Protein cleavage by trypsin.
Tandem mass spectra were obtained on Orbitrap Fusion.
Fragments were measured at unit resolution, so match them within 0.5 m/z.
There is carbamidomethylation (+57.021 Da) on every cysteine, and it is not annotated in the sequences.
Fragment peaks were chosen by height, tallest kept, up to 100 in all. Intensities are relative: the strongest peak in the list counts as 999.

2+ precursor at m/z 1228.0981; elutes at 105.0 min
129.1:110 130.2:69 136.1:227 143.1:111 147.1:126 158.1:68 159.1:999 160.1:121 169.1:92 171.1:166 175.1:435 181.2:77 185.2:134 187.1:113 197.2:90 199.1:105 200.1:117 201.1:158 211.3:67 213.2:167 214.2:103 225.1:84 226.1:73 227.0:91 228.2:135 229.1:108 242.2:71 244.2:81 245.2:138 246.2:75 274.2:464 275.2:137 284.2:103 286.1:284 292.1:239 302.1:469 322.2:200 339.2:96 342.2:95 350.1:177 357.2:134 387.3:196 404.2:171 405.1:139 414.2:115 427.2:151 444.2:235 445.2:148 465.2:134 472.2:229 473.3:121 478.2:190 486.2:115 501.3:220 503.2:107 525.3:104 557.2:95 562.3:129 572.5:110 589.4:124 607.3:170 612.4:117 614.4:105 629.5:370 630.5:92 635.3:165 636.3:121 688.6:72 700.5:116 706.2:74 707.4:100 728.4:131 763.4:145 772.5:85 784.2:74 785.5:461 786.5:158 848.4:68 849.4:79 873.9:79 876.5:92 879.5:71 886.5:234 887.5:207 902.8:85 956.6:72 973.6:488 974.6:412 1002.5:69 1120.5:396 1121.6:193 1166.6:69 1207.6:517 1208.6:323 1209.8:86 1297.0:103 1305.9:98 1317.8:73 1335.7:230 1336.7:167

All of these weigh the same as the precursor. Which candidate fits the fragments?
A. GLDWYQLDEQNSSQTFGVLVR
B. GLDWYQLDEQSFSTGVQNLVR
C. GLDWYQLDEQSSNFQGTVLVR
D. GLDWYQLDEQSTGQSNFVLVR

The answer is B. Matched b and y fragment ions: 13 for A, 18 for B, 14 for C and 13 for D.

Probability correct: 99%
Interpreted peaks:
ion	m/z
immonium Y	136.1
a2	143.1
y1-NH3	158.1
immonium W	159.1
b2	171.1
y1	175.1
y2	274.2
b3	286.1
y3	387.3
a4	444.2
b4	472.2
y4	501.3
a5	607.3
y5-NH3	612.4
y5	629.5
y5 iso1	630.5
b5	635.3
y6	728.4
b6	763.4
y7	785.5
y7 iso1	786.5
a7	848.4
b7	876.5
y8	886.5
y9-NH3	956.6
y9	973.6
y10 or b9	1120.5
y11	1207.6
y11 iso1	1208.6
y12-H2O	1317.8
y12	1335.7
y12 iso1	1336.7